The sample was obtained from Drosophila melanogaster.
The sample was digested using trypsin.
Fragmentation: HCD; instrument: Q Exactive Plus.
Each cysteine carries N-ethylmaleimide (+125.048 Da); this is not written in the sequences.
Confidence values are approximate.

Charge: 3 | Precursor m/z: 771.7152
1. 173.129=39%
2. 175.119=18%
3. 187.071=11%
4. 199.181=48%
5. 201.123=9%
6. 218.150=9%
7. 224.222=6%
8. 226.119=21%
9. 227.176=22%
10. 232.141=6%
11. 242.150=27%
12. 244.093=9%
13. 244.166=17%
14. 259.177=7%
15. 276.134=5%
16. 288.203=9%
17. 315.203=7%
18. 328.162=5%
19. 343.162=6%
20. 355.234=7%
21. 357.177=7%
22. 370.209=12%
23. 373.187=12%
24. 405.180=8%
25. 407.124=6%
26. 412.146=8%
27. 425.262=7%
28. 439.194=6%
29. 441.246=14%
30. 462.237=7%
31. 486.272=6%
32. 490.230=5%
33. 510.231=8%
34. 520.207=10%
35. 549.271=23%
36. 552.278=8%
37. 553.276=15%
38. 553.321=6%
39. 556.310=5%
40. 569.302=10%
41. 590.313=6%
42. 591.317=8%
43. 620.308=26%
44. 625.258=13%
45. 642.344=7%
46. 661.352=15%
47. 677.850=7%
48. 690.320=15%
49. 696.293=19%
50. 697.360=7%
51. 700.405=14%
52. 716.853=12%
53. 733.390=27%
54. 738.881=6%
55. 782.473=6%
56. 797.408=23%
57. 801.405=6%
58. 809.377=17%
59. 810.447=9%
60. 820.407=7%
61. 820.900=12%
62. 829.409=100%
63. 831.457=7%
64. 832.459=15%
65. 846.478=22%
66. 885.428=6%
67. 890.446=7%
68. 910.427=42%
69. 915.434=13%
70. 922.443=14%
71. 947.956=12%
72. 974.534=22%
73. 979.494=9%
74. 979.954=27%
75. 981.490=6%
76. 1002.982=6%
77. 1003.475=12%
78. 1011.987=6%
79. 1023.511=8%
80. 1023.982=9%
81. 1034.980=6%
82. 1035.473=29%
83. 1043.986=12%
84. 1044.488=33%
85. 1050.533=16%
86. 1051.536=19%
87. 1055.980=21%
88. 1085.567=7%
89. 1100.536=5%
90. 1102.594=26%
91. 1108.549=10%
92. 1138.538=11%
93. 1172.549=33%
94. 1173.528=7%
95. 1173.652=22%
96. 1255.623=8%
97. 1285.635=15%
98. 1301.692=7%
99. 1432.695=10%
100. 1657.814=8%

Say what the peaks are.
175.12 = y1 +R, 288.20 = y2 +I, 425.26 = y3 +H, 553.32 = y4 +Q, 801.41 = y6 +TM(ox), 1044.49 = y8 +EN, 1172.55 = y9 +Q, 1285.64 = y10 +I, 1432.70 = y11 +F, 716.85 = y11++, 1657.81 = y13 +PQ, 829.41 = y13++, 922.44 = y15++ +GE, 979.95 = y16++ +D, 1043.99 = y17++ +Q, 1100.54 = y18++ +L, 227.18 = b2 +IL, 355.23 = b3 +Q, 1108.55 = y9-CH4SO, 797.41 = y13-CH4SO++, 820.41 = y13-H2O++, 820.90 = y13-NH3++, 890.45 = y15-CH4SO++, 947.96 = y16-CH4SO++, 1011.99 = y17-CH4SO++, 1034.98 = y17-H2O++, 1035.47 = y17-NH3++, 199.18 = a2, 357.18 = int(LQD), 373.19 = int(PQF), 486.27 = int(PQFI)

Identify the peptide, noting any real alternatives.
ILQDGEPQFIQENTM(ox)QHIR
Reliability: 99%
Probable second peptide in the scan: AGIQAQQLLASM(ox)APK, 2+, precursor 771.92. Ions: 242.15 = b3, 244.17 = y2, 315.20 = y3, 370.21 = b4, 441.25 = b5, 462.24 = y4, 549.27 = y5, 569.30 = b6, 620.31 = y6, 697.36 = b7, 733.39 = y7, 810.45 = b8, 846.48 = y8, 974.53 = y9, 1102.59 = y10, 1301.69 = y12